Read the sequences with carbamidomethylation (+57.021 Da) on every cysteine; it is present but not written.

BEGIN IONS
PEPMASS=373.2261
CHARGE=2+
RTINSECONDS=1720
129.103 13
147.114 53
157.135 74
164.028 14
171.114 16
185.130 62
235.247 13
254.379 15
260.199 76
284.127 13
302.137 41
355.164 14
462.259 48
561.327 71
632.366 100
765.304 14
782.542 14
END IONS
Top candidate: LAVDSLK - low; LAVSDIK - very low; IAVVSEK - very low
Observed mass: 744.438 Da
Interpreted peaks under the best match: y1-18 (129.103), y1 (147.114), a2 (157.135), internal-AV (171.114), b2 (185.130), y2 (260.199), internal-VDS-18 (284.127), internal-VDS (302.137), y4 (462.259), y5 (561.327), y6 (632.366)

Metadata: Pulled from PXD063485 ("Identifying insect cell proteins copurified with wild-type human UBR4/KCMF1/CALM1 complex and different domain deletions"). The sample derives from Trichoplusia ni. The sample: strain: High Five cells; material: purified recombinant human UBR4/KCMF1/CALM1 complex with copurified insect proteins; extract: HisTrap affinity and size-exclusion purification. The protease here was trypsin. Precursors were fragmented using HCD; instrument: Orbitrap Exploris 480.